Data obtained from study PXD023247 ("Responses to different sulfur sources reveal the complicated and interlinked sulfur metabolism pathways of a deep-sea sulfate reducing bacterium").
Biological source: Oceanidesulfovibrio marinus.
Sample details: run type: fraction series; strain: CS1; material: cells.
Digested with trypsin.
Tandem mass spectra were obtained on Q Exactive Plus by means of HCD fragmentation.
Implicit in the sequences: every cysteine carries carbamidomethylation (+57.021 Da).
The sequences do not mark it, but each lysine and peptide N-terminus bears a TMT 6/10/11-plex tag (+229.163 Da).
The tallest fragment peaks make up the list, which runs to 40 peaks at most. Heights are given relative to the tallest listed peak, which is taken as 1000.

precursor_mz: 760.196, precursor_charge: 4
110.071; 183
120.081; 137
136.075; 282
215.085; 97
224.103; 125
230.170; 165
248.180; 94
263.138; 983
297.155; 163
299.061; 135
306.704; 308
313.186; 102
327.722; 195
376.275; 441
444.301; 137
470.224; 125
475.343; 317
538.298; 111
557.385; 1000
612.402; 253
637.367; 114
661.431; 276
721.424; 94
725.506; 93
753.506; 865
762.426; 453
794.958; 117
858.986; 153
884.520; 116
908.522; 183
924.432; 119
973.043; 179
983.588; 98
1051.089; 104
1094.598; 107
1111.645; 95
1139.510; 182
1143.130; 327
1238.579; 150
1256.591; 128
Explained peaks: 110.07 imm. H, 120.08 imm. F, 230.17 cleaved tag, 306.70 y3(2+), 376.28 y1, 444.30 b2, 470.22 internal PSGVE, 475.34 y2, 557.39 b3, 612.40 y3, 721.42 y8(2+), 753.51 b5, 762.43 y16(3+), 794.96 y9(2+), 858.99 y10(2+), 908.52 y11(2+), 973.04 y12(2+), 1051.09 y14(2+), 1094.60 y15(2+), 1143.13 y16(2+)
Assignment: LTIPVPSGVEVQFKDDEIHVK
Estimated confidence: 0.99
Close rivals: nothing close
PTMs: only the fixed ones
Taxon: Oceanidesulfovibrio marinus